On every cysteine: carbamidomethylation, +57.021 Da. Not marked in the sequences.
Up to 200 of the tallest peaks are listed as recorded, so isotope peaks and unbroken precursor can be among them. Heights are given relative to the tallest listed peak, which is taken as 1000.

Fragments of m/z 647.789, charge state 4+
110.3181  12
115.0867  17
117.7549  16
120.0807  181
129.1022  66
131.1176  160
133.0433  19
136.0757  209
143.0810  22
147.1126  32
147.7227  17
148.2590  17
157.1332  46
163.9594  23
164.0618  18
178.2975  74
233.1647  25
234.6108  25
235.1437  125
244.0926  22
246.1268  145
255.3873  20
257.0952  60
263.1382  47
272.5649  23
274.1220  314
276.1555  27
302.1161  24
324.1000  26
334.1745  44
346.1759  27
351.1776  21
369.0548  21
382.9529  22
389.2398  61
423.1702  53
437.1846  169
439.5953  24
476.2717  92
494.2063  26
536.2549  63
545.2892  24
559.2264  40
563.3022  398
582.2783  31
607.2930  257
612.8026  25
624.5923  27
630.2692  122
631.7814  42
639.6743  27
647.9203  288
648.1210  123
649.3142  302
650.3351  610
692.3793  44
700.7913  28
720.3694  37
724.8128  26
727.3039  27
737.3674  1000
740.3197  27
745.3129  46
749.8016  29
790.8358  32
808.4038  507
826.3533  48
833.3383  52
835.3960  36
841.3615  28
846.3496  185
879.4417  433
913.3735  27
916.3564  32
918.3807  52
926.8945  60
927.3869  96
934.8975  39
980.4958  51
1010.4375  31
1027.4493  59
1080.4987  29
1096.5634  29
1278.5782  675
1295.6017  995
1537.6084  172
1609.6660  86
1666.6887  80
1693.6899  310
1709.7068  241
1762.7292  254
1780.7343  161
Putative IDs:
1. LCYVALDFEQEMATAASSSSLEK plus a potassium ion in place of a proton (+37.956 Da), site not determined [90%]
Matched peaks:
147.11 → y1 +K
276.16 → y2 +E
389.24 → y3 +L
476.27 → y4 +S
563.30 → y5 +S
650.34 → y6 +S
737.37 → y7 +S
808.40 → y8 +A
879.44 → y9 +A
980.50 → y10 +T
274.12 → b2 +LC
437.18 → b3 +Y
536.25 → b4 +V
607.29 → b5 +A
720.37 → b6 +L
1537.61 → b12
1709.71 → b14 +AT
1780.73 → b15 +A
129.10 → y1-18
545.29 → y5-18
1762.73 → b15-18
246.13 → a2
692.38 → a6
115.09 → internal AA-28
143.08 → internal AA
235.14 → internal YV-28
263.14 → internal YV
324.10 → internal CY
334.17 → internal YVA
423.17 → internal CYV
494.21 → internal CYVA
120.08 → immonium F
133.04 → immonium C(cam)
136.08 → immonium Y

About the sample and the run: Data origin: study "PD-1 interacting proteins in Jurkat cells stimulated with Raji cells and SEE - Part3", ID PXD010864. The origin of the sample is Homo sapiens. Sample conditions: strain: Jurkat T cells with Raji B cells; material: cell lysate; extract: Strep-Tactin affinity purification of PD-1 complexes. enzyme=trypsin. Source instrument: Orbitrap Fusion Lumos. Multiply charged fragments may be listed at their singly charged m/z, since the data were charge-deconvoluted.